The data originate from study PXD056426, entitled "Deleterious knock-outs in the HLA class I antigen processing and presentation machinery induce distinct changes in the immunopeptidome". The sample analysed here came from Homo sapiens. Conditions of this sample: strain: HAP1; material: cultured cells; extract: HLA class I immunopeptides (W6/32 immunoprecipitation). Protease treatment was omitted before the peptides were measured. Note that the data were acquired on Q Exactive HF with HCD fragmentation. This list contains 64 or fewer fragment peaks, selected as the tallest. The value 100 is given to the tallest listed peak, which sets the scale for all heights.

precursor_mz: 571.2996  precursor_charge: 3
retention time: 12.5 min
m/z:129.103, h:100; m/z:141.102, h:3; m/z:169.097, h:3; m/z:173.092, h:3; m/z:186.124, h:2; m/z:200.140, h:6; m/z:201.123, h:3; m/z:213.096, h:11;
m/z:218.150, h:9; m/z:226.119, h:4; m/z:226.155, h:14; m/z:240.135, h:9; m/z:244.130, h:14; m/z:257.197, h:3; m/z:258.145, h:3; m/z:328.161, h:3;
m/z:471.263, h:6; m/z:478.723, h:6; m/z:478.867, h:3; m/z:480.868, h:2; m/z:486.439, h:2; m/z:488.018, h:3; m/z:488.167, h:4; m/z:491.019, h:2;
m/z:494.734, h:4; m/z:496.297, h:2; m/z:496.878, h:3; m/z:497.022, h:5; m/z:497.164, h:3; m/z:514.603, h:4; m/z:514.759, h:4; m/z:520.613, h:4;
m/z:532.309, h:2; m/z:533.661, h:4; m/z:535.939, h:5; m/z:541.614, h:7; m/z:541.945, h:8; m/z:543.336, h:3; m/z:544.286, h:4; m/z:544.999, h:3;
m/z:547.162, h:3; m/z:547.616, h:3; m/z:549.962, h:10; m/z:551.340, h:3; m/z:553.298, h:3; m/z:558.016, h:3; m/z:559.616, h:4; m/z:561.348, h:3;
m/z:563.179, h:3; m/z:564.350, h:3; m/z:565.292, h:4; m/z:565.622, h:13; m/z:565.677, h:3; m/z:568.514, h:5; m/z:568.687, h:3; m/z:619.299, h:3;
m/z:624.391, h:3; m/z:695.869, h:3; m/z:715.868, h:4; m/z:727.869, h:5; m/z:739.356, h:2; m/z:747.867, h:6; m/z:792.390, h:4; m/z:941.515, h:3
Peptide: KEKGKFEDM(ox)AKADKA (very likely, 90%)
Elemental formula: C73H122N20O25S; Precursor error: +9.3 ppm; Residues whose order the peaks leave open: K3-A10, K11-D13, K14-A15
Interpreted peaks: y2-H2O+ at 200.140, y2-NH3+ at 201.123, y2+ at 218.150, b2-H2O+ at 240.135, b2+ at 258.145, y5+ at 532.309, parent-CH4SO+++ at 549.962, parent-H2O+++ at 565.292, parent-NH3+++ at 565.622, y13-CH4SO++ at 695.869, y13++ at 727.869, b13-NH3++ at 739.356, b13++ at 747.867, y14++ at 792.390